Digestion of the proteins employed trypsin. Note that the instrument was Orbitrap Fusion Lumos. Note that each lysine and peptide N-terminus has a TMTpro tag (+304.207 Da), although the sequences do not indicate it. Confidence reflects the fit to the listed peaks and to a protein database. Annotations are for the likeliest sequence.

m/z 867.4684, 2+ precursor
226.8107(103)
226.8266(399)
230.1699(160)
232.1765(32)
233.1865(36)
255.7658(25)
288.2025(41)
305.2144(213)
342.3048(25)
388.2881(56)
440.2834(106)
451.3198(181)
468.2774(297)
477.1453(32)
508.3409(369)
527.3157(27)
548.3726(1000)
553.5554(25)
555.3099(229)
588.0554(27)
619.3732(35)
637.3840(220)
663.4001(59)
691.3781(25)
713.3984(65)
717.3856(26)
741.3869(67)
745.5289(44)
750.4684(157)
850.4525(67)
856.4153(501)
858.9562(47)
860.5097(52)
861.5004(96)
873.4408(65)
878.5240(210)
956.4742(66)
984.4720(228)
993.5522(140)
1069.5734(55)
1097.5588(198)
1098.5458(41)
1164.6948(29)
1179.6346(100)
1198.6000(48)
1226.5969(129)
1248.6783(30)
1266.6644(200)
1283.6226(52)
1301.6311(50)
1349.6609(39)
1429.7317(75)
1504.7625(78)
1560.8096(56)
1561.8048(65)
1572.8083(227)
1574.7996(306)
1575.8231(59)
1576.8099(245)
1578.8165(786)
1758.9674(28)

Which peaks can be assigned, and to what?
y1 +K 451.3198
y2 +G 508.3409
y3 +E 637.3840
y4 +L 750.4684
y5 +Q 878.5240
y6 +D 993.5522
y7 +W 1179.6346
y8 +S 1266.6644
b1 +Y 468.2774
b2 +S 555.3099
b3 +W 741.3869
b4 +D 856.4153
b5 +Q 984.4720
b6 +L 1097.5588
b7 +E 1226.5969
b8 +G 1283.6226
y3-H2O 619.3732
y5-H2O 860.5097
y5-NH3 861.5004
a1 440.2834
a2 527.3157
a3 713.3984
a5 956.4742
a7 1198.6000
precursor-NH3^2+ 858.9562
intact tag 305.2144

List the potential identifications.
YSWDQLEGK
Confidence: very high

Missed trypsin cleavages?
The peptide contains none.

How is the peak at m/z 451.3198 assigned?
The peak at m/z 451.3198 is assigned to y1, which represents the last residue (K), charge 1+.

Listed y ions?
y1, y2, y3, y4, y5, y6, y7 and y8.

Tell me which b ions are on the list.
b1, b2, b3, b4, b5, b6, b7 and b8.